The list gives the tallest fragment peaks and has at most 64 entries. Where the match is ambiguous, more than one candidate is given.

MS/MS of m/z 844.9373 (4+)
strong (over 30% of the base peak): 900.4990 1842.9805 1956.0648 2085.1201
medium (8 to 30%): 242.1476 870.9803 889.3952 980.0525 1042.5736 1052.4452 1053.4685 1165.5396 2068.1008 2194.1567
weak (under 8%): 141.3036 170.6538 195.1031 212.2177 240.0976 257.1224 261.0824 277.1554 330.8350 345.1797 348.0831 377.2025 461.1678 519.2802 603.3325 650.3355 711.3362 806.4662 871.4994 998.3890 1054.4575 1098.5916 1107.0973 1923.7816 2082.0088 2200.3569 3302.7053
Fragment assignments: 1842.9805: y16, 1956.0648: y17, 900.4990: y8, 2194.1567: y19-H2O, 889.3952: b7, 1165.5396: b9, 242.1476: internal-LQ, 1042.5736: y18 2+, 377.2025: y3, 461.1678: internal-LCED, 257.1224: internal-QQ, 348.0831: internal-CED, 277.1554: internal-YI
Match: ILQM(ox)EEEYIQQLCEDIIQLKPDVVITEK (confidence 0.90)
PTMs: oxidation on M4 | Calculated mass: 3375.7193 Da | Error: +0.2 ppm | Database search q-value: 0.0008 | From protein: T-complex protein 1 subunit gamma (CCT3, P49368) | Protein positions: 267-294 | Taxon: Homo sapiens | Measured neutral mass: 3375.720 Da | Residues whose order the peaks leave open: I1-E7, Y8-I9, C13-K20, P21-I25, T26-K28

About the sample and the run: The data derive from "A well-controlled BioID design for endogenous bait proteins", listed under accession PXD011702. Organism: Homo sapiens. Conditions of this sample: strain: HCT116; material: cells; treatment: doxorubicin and biotin; dose: doxorubicin 1 µM; biotin 50 µM; time: 24 h; medium: McCoy's 5A with dialyzed FBS; extract: streptavidin enrichment of biotinylated proteins. Digestion: trypsin. Acquired on Q Exactive. Note that fragments of known charge are reported as if singly charged.